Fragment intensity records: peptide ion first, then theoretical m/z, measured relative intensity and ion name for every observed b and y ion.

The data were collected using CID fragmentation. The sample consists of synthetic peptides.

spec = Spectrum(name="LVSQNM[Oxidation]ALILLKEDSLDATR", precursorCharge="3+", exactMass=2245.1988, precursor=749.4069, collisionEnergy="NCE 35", moz=[213.160,276.167,288.161,300.192,331.677,347.204,389.190,428.250,462.231,517.759,542.293,574.301,575.315,630.843,662.347,670.902,687.385,689.329,735.423,743.927,777.374,779.446,792.937,852.964,873.450,892.995,906.416,909.985,950.508,974.014,986.027,986.534,1034.511,1036.551,1067.065,1099.618,1147.595,1212.702,1260.679,1340.797,1373.763,1486.848,1671.899], h=[3,1,1,2,2,8,1,6,7,16,4,11,7,9,11,3,21,7,15,1,7,12,5,17,5,4,14,100,5,19,28,17,6,5,4,3,1,2,3,1,1,1,1], label=["b2","y2","y5 2+","b3","y6 2+","y3","y7 2+","b4","y4","y9 2+","b5","y10 2+","y5","y11 2+","y6","b12 2+","y12 2+","b6","b13 2+","y13 2+","y7","y14 2+","b14 2+","y15 2+","b8","b16 2+","y8","y16 2+","b17 2+","y17 2+","b18 2+","b9","y9","b19 2+","y19 2+","b10","y10","b11","y11","b12","y12","y13","b15"])

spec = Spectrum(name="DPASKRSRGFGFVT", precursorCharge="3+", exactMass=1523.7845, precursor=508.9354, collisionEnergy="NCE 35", moz=[213.087,219.134,284.124,328.180,366.202,371.156,392.211,423.224,478.257,499.251,513.778,551.791,570.292,577.825,580.302,621.341,627.314,653.836,655.352,656.860,703.370,783.415,870.447,898.485], h=[1,2,1,1,1,1,1,1,1,1,1,1,1,1,1,3,1,36,1,5,100,1,1,1], label=["b2","y2","b3","b6 2+","y3","b4","y7 2+","y4","b9 2+","b5","y9 2+","b10 2+","y5","y10 2+","b11 2+","y11 2+","y6","b12 2+","b6","y12 2+","b13 2+","y7","y8","b8"])

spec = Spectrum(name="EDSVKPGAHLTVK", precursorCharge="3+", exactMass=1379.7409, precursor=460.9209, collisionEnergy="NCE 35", moz=[147.113,174.118,230.660,245.077,246.181,299.190,332.109,334.708,347.229,357.177,363.219,392.695,411.745,431.177,460.313,461.225,475.793,517.767,525.327,559.272,568.843,597.372,617.825,626.356,656.325,668.409,713.346,725.430,784.384,822.483,921.442,950.578], h=[20,1,1,7,7,39,2,4,22,2,5,1,98,6,22,3,100,3,20,42,72,14,57,18,1,2,1,4,1,14,1,1], label=["y1","y3 2+","y4 2+","b2","y2","y5 2+","b3","y6 2+","y3","b7 2+","y7 2+","b8 2+","y8 2+","b4","y4","b9 2+","y9 2+","b10 2+","y10 2+","b5","y11 2+","y5","b12 2+","y12 2+","b6","y6","b7","y7","b8","y8","b9","y9"])

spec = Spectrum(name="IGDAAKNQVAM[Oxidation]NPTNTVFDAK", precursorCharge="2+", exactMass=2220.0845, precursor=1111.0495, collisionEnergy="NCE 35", moz=[333.177,428.214,480.245,556.309,579.314,627.295,663.827,670.352,680.361,712.348,714.351,771.372,776.377,794.404,798.410,821.896,833.399,871.431,895.452,897.446,897.479,932.965,968.483,968.516,992.505,1002.478,1025.997,1037.997,1054.507,1115.551,1229.594,1253.583,1324.620,1326.647,1423.689,1427.695,1541.738,1551.747,1642.785,1665.790,1741.854], h=[5,8,26,15,9,4,1,7,18,3,3,1,6,16,23,3,4,7,8,82,82,26,100,100,83,84,23,26,10,4,36,27,46,14,19,11,6,15,6,31,18], label=["y3","b5","y4","b6","y5","y11 2+","b13 2+","b7","y6","y13 2+","b14 2+","b15 2+","y14 2+","y7","b8","b16 2+","y15 2+","b17 2+","y8","y16 2+","b9","y17 2+","y18 2+","b10","y9","b19 2+","y19 2+","b20 2+","y20 2+","b11","b12","y11","y12","b13","y13","b14","b15","y14","b16","y15","b17"])

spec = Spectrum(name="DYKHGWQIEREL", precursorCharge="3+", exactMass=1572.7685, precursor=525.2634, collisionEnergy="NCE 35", moz=[204.100,209.126,261.145,272.629,273.648,279.098,301.140,330.190,394.180,394.219,407.193,417.246,458.209,487.259,514.751,515.769,544.251,546.288,579.272,584.299,601.273,648.346,657.323,659.372,721.844,729.878,787.352,787.431,915.411,973.510,1028.495,1030.532,1167.591], h=[1,1,2,1,1,4,1,2,11,11,1,6,7,100,4,10,2,27,1,14,3,23,2,41,8,3,17,17,2,1,1,1,1], label=["b3 2+","y3 2+","y2","b4 2+","y4 2+","b2","b5 2+","y5 2+","b6 2+","y6 2+","b3","y3","b7 2+","y7 2+","b8 2+","y8 2+","b4","y4","b9 2+","y9 2+","b5","y10 2+","b10 2+","y5","b11 2+","y11 2+","b6","y6","b7","y7","b8","y8","y9"])